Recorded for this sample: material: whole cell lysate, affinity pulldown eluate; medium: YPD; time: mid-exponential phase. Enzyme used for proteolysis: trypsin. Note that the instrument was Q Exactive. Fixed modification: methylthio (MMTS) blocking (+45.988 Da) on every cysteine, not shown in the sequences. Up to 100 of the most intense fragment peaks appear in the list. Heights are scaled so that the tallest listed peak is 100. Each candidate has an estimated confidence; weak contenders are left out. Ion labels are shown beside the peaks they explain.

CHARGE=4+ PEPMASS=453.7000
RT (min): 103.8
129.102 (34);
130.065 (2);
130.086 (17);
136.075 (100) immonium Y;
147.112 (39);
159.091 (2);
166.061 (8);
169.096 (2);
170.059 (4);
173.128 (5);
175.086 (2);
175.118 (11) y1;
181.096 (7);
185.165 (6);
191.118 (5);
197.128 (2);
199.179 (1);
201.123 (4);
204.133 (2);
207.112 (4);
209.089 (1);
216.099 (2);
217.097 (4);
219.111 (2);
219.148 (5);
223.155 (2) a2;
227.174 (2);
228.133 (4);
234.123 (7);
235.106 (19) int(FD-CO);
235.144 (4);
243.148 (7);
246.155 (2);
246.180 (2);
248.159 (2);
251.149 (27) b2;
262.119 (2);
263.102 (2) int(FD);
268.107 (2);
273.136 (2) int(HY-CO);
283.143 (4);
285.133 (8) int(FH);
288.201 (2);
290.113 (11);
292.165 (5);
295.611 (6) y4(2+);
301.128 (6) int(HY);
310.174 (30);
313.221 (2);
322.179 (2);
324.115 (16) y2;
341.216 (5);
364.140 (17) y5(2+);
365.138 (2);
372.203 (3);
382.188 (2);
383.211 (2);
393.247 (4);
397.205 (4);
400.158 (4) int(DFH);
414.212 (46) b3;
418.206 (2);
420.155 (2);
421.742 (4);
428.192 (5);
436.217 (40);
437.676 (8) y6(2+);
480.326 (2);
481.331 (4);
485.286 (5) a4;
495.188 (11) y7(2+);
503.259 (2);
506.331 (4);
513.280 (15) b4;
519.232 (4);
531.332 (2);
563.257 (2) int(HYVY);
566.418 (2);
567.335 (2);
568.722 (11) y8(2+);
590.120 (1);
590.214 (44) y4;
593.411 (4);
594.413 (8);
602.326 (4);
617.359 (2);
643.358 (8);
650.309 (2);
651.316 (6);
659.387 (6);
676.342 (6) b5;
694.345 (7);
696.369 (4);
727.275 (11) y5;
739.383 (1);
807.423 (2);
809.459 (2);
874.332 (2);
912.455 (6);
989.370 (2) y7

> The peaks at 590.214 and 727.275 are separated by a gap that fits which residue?
Gap 137.061: histidine (H), residue mass 137.059.

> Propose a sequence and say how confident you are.
IHYVYFDFHHECR 0.99

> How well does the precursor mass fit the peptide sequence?
The m/z calculates to 453.7000, so the error is 0.0 ppm.

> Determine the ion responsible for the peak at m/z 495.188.
The peak at m/z 495.188 comes from y7(2+), that is, the last 7 residues (DFHHECR), charge 2+.

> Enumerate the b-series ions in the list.
b2, b3, b4 and b5.

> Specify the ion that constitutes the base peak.
The signal at m/z 136.075 is annotated immonium Y: the immonium ion of tyrosine.